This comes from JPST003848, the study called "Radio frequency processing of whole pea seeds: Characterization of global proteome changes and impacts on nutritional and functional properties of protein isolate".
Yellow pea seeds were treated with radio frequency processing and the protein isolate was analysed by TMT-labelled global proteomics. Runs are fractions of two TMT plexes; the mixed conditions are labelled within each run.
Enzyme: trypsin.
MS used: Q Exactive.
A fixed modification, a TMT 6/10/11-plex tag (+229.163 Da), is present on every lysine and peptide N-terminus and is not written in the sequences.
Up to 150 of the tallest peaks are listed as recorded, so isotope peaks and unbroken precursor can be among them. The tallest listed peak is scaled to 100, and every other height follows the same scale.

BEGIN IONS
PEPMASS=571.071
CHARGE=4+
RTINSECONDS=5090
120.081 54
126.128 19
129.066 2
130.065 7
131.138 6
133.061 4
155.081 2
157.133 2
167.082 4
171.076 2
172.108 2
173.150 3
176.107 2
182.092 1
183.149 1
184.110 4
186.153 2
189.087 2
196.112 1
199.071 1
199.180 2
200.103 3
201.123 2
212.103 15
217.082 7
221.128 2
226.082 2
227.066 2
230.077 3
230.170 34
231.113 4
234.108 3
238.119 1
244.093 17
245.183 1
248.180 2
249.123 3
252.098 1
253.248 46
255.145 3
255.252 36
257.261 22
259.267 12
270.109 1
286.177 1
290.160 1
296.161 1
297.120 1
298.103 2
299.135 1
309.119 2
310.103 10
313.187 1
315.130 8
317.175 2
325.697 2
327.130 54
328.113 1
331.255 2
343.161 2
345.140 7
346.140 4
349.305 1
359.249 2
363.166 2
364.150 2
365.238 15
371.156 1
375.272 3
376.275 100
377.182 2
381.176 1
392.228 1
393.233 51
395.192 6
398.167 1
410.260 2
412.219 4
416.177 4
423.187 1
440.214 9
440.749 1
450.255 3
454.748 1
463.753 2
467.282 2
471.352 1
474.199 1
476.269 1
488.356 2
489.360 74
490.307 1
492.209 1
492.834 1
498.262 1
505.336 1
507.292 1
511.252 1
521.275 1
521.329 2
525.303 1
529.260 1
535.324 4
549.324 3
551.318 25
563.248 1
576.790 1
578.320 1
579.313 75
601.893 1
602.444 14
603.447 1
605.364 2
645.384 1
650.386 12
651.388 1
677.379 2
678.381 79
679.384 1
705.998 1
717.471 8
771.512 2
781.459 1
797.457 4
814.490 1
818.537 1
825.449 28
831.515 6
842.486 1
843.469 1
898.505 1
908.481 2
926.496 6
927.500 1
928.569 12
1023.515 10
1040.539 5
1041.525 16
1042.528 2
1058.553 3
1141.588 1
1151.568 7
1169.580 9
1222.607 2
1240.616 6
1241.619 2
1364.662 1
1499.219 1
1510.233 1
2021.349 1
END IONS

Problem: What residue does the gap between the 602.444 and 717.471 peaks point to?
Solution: The interval measures 115.027 and matches aspartate (D), residue mass 115.027.

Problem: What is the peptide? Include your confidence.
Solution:
  YWVFTDQALPNDLIK (prob. 0.99)

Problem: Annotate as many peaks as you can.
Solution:
120.08  imm F
126.13  tag reporter
131.14  tag reporter
172.11  int(QA-CO)
184.11  int(PN-CO)
189.09  int(TD-CO)
199.07  int(TD-H2O)
200.10  int(QA)
212.10  int(PN)
217.08  int(TD)
221.13  int(FT-CO)
230.08  int(ND)
230.17  cleaved tag
231.11  int(FT-H2O)
244.09  int(DQ)
245.18  y2^2
249.12  int(FT)
313.19  int(QAL)
315.13  int(DQA)
327.13  int(PND)
343.16  int(NDL)
345.14  int(TDQ)
346.14  int(FTD-H2O)
359.25  y1-NH3
364.15  int(FTD)
365.24  a1
376.28  y1
393.23  b1
416.18  int(TDQA)
440.21  int(LPND)
471.35  y2-H2O
489.36  y2
492.21  int(FTDQ)
521.33  y7^2
551.32  a2
579.31  b2
602.44  y3
603.45  y3 isotope
650.39  a3
651.39  a3 isotope
678.38  b3
679.38  b3 isotope
717.47  y4
797.46  a4
814.49  y5-NH3
825.45  b4
831.52  y5
843.47  y13-NH3^2
898.51  a5
908.48  b5-H2O
926.50  b5
927.50  b5 isotope
928.57  y6
1023.52  b6-H2O
1041.53  b6
1042.53  b6 isotope
1141.59  a7
1151.57  b7-H2O
1169.58  b7
1222.61  b8-H2O
1240.62  b8
1241.62  b8 isotope

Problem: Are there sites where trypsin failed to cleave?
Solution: Zero missed sites.